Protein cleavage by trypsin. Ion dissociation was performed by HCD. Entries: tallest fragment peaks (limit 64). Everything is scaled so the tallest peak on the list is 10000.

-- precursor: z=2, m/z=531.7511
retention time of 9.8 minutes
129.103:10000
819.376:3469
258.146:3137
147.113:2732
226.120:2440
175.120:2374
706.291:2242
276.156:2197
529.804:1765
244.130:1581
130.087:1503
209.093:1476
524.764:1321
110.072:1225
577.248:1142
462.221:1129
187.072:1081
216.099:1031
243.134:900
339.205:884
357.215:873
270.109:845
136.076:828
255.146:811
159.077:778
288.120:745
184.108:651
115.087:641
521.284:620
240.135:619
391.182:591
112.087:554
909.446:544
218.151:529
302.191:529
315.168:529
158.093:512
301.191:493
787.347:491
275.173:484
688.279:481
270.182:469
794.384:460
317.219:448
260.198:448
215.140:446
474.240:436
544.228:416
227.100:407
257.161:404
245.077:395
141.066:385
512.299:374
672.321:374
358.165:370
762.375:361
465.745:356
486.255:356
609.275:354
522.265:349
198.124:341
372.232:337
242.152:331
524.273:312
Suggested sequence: DKLEDADEK - very strong, 99%
Modifications: none; Elemental formula: C43H71N11O20; Error: -0.0 ppm; Neutral mass: 1061.488 Da; Residues the ladder does not order: none
Peak annotations:
- y1-H2O, 129.10
- y7, 819.38
- y2-H2O, 258.15
- y1, 147.11
- b2-H2O, 226.12
- y6, 706.29
- y2, 276.16
- b2, 244.13
- y1-NH3, 130.09
- y5, 577.25
- y4, 462.22
- internal DA, 187.07
- internal LE, 243.13
- b3-H2O, 339.21
- b3, 357.22
- internal DA-CO, 159.08
- y3, 391.18
- b7, 787.35
- y6-H2O, 688.28
- internal LE-CO, 215.14
- y8^2+, 474.24
- internal ED, 245.08
- b6, 672.32
- internal LED, 358.17
- b4, 486.26